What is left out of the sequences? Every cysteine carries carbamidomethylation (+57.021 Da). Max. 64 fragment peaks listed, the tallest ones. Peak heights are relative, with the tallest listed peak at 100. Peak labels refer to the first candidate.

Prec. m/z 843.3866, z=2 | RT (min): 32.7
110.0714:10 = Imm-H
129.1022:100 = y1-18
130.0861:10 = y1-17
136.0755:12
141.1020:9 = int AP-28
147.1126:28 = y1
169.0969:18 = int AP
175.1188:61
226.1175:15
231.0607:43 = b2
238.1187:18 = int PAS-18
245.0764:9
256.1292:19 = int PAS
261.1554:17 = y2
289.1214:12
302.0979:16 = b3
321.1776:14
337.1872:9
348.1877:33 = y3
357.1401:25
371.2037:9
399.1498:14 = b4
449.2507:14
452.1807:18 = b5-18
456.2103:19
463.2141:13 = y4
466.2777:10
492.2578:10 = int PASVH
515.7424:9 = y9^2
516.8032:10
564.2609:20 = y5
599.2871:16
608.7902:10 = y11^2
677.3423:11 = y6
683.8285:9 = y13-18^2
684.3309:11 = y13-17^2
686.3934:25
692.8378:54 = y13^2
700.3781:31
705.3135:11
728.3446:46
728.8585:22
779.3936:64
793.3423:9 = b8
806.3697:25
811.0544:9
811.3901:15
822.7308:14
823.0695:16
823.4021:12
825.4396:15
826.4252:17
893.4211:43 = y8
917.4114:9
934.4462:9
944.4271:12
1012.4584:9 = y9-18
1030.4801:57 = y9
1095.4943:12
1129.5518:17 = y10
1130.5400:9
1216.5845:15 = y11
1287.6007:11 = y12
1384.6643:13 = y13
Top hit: DDAPASVHSEITDSNK
Estimated probability: 99%
Competing matches: none found
Chemical formula: C68H108N20O30
Calculated monoisotopic mass: 1684.7540 Da
Share of listed intensity explained: 52%
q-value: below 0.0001
Protein: Angiogenic factor with G patch and FHA domains 1 (AGGF1, Q8N302)
Precursor neutral mass: 1684.759 Da

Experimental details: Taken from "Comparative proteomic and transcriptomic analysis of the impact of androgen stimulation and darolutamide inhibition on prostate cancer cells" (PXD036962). This sample is of Homo sapiens origin. Sample details: strain: VCaP; material: prostate cancer cell line. The digestion used trypsin. Setup: Q Exactive Plus, HCD.